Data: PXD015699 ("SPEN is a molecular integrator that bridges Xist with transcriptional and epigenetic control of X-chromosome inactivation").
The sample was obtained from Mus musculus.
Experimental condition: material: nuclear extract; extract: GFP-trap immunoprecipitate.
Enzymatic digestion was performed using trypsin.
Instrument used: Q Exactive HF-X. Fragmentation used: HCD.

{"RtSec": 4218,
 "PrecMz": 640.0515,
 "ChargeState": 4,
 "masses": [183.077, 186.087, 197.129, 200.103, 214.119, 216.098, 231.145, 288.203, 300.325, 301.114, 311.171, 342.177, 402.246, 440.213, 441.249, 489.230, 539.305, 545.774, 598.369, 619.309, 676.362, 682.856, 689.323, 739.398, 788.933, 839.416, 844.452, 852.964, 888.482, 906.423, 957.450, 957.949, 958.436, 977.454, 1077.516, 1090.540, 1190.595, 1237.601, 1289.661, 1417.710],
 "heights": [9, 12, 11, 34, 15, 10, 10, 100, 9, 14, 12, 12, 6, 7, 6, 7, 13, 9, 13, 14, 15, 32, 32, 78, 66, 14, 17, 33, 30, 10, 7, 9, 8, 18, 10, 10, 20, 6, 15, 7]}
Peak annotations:
ion	m/z
y8	977.454
y5	676.362
b3	301.114
y10²⁺	619.309
y4	539.305
b2	186.087
y7	906.423
y9	1090.540
y16²⁺ isotope	957.949
y9²⁺	545.774
b9	958.436
y8²⁺	489.230
y16²⁺	957.450
y3	402.246
y10	1237.601
Top candidate: GQDFPVNEAFSQFLADDHHQVR, 0.99
Modifications: none
Elemental formula: C113H161N33O36
Calculated mass: 2556.1782 Da
Precursor error: -0.5 ppm
Explained intensity: 21%
Backbone bonds with an ion: 11 of 21
Observed mass: 2556.177 Da